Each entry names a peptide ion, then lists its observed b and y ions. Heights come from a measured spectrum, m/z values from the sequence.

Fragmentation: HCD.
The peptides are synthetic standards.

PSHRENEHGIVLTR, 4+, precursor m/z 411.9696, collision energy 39
175.119(58) [y1]
185.092(9) [b2]
276.167(33) [y2]
329.818(12) [b8³⁺]
389.251(80) [y3]
425.694(23) [b7²⁺]
488.319(100) [y4]
494.223(19) [b8²⁺]
522.734(46) [b9²⁺]
601.403(18) [y5]
658.425(51) [y6]
721.338(8) [b6]
795.484(5) [y7]
850.380(16) [b7]

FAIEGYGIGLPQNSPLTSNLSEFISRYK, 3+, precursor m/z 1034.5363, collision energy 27
147.113(6) [y1]
219.113(33) [b2]
332.197(16) [b3]
461.239(8) [b4]
518.261(5) [b5]
553.309(7) [y4]
672.351(6) [y11²⁺]
681.324(9) [b6]
722.875(5) [y12²⁺]
738.346(13) [b7]
813.462(8) [y6]
827.944(7) [y14²⁺]
851.430(8) [b8]
871.460(5) [y15²⁺]
908.451(11) [b9]
928.481(7) [y16²⁺]
992.510(5) [y17²⁺]
1021.535(12) [b10]
1029.536(37) [y8]
1041.037(100) [y18²⁺]
1097.579(13) [y19²⁺]
1126.089(45) [y20²⁺]
1182.632(10) [y21²⁺]
1211.142(26) [y22²⁺]
1292.674(7) [y23²⁺]
1321.185(15) [y24²⁺]
1385.706(10) [y25²⁺]
1654.880(6) [y14]

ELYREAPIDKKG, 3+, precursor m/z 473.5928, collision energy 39
166.618(1) [y3²⁺]
204.134(100) [y2]
224.132(1) [y4²⁺]
243.134(5) [b2]
280.674(1) [y5²⁺]
281.653(1) [b4²⁺]
329.200(37) [y6²⁺]
332.229(60) [y3]
364.719(1) [y7²⁺]
381.693(1) [b6²⁺]
429.240(3) [y8²⁺]
447.256(38) [y4]
507.291(1) [y9²⁺]
560.340(20) [y5]
562.298(10) [b4]
588.822(3) [y10²⁺]
657.393(21) [y6]
691.341(12) [b5]
728.430(1) [y7]
762.378(15) [b6]

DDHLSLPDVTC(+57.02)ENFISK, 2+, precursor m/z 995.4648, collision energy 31
147.113(4) [y1]
234.145(16) [y2]
347.229(8) [y3]
368.120(100) [b3]
481.204(52) [b4]
494.297(6) [y4]
496.738(1) [b9²⁺]
549.268(1) [y9²⁺]
568.236(49) [b5]
608.340(8) [y5]
681.320(25) [b6]
737.383(4) [y6]
748.820(2) [b13²⁺]
778.373(1) [b7]
822.354(4) [b14²⁺]
880.438(6) [y15²⁺]
893.400(4) [b8]
897.413(8) [y7]
937.951(1) [y16²⁺]
992.468(5) [b9]
998.461(10) [y8]
1093.516(2) [b10]
1097.530(9) [y9]
1212.557(5) [y10]
1309.609(70) [y11]
1382.589(2) [b12]
1422.693(9) [y12]
1509.725(18) [y13]
1622.809(2) [y14]

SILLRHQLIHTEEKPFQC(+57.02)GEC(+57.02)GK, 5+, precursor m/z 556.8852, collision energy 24
147.113(12) [y1]
201.123(100) [b2]
314.207(10) [b3]
360.729(5) [b6²⁺]
364.165(7) [y3]
404.584(9) [b10³⁺]
424.759(6) [b7²⁺]
481.301(6) [b8²⁺]
493.197(5) [y8²⁺]
493.208(5) [y4]
523.894(13) [y13³⁺]
569.580(14) [y14³⁺]
606.372(21) [b10²⁺]
607.275(10) [y15³⁺]
670.292(11) [y11²⁺]
687.656(10) [y17³⁺]
710.260(14) [y6]
734.813(10) [y12²⁺]
785.337(54) [y13²⁺]
853.867(12) [y14²⁺]

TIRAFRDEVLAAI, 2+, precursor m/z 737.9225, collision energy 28
132.102(16) [y1]
203.139(22) [y2]
430.741(86) [b7²⁺]
495.262(42) [b8²⁺]
601.338(57) [b10²⁺]
636.857(74) [b11²⁺]
672.375(100) [b12²⁺]
1033.568(15) [y9]
1104.605(21) [y10]

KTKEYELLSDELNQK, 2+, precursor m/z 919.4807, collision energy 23
147.113(15) [y1]
275.171(13) [y2]
358.245(23) [b3]
389.214(28) [y3]
631.341(44) [y5]
746.368(27) [y6]
779.393(23) [b6]
804.909(61) [y13²⁺]
833.400(76) [y7]
846.428(65) [b14²⁺]
855.433(100) [y14²⁺]
892.477(38) [b7]
946.484(47) [y8]
1005.562(73) [b8]
1059.568(34) [y9]
1188.611(35) [y10]
1207.620(25) [b10]
1351.674(34) [y11]
1449.747(21) [b12]
1480.717(25) [y12]